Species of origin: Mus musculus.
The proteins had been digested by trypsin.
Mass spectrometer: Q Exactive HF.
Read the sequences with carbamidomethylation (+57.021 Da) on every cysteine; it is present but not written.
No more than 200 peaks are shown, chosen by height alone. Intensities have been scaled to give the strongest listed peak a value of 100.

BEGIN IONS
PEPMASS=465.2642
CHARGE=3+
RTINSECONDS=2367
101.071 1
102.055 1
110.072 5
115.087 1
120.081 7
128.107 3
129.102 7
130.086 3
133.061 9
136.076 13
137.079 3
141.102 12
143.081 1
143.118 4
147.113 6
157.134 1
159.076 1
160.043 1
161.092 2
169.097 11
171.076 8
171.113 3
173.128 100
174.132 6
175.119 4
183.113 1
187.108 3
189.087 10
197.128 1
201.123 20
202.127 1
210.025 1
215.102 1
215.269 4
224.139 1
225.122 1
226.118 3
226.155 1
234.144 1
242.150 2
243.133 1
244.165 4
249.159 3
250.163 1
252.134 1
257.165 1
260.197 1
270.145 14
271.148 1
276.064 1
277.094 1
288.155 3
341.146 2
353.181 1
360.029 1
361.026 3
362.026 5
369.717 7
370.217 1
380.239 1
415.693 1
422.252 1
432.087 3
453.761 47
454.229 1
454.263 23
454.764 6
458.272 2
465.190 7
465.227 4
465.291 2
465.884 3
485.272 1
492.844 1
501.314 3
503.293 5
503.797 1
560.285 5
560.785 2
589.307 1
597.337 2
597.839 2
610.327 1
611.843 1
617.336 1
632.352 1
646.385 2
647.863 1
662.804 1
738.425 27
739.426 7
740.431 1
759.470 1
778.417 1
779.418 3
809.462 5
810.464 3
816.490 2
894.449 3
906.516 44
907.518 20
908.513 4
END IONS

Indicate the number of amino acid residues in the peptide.
The peptide has 14 residues.

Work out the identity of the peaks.
y1-H2O = 129.102, y1-NH3 = 130.086, int(PA-CO) = 141.102, y1 = 147.113, int(ST-CO) = 161.092, int(PA) = 169.097, int(ST-H2O) = 171.076, a2 = 173.128, a2 M+1 = 174.132, b2-H2O = 183.113, int(ST) = 189.087, int(VP) = 197.128, b2 = 201.123, b2 M+1 = 202.127, y2 = 234.144, int(PPG) = 252.134, b3-H2O = 270.145, b3-H2O M+1 = 271.148, b3 = 288.155, y7^2 = 369.717, y7^2 M+1 = 370.217, int(PAPR) = 422.252, y9^2 = 453.761, y9^2 M+1 = 454.263, y9^2 M+2 = 454.764, y5 = 485.272, y10^2 = 503.293, y10^2 M+1 = 503.797, y12^2 = 597.337, y12^2 M+1 = 597.839, y7 = 738.425, y7 M+1 = 739.426, y7 M+2 = 740.431, y8 = 809.462, y8 M+1 = 810.464, y9 = 906.516, y9 M+1 = 907.518, y9 M+2 = 908.513

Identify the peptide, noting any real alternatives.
{"SLSTVPAPRPPGSK": "99%"}

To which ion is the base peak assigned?
The ion observed at m/z 173.128 is a2. It represents the first 2 residues (SL), charge 1+, minus CO.

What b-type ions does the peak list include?
b2 and b3.